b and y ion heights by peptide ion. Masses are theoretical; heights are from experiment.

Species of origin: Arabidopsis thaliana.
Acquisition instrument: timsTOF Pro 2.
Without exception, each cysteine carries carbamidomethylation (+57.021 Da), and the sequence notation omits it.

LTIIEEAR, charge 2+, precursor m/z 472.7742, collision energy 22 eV
  (831.457,340) y7
  (770.429,133) b7
  (730.409,1000) y6
  (617.325,665) y5
  (504.241,708) y4
  (441.307,131) b4
  (375.199,200) y3

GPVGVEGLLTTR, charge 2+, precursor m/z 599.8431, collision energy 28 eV
  (1044.605,144) y10
  (945.536,336) y9
  (888.515,1000) y8
  (789.446,356) y7
  (660.404,623) y6
  (596.304,240) b7
  (539.282,507) b6
  (490.298,343) y4
  (377.214,294) y3
  (311.171,774) b4

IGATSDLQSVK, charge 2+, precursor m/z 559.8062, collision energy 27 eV
  (1005.521,1000) y10
  (948.500,301) y9
  (877.463,322) y8
  (776.415,582) y7
  (689.383,651) y6
  (333.213,740) y3

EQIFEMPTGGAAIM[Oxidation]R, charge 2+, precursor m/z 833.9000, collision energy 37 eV
  (1409.692,205) y13
  (1149.539,330) y11
  (1020.497,400) y10
  (889.456,1000) y9
  (792.403,378) y8
  (778.344,335) b6
  (691.356,713) y7
  (647.304,146) b5
  (634.334,222) y6
  (518.261,535) b4
  (371.193,605) b3

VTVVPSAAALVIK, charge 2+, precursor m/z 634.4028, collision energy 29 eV
  (1067.682,327) y11
  (968.614,170) y10
  (909.540,127) b10
  (869.545,1000) y9
  (772.493,371) y8
  (685.461,524) y7
  (614.424,306) y6
  (543.386,563) y5
  (399.260,520) b4
  (300.192,550) b3

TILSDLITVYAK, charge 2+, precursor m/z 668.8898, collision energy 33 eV
  (1122.641,1000) y10
  (1009.556,441) y9
  (922.524,379) y8
  (807.497,801) y7
  (694.413,888) y6
  (581.329,833) y5
  (530.282,546) b5
  (480.282,888) y4
  (381.213,596) y3
  (215.139,422) b2

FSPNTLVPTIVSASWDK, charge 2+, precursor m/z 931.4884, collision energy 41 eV
  (1315.726,724) y12
  (1256.688,428) b12
  (1202.642,724) y11
  (1169.656,667) b11
  (1103.573,562) y10
  (1006.520,886) y9
  (905.473,1000) y8
  (759.404,857) b7
  (693.320,657) y6
  (606.288,638) y5
  (547.251,543) b5
  (535.251,571) y4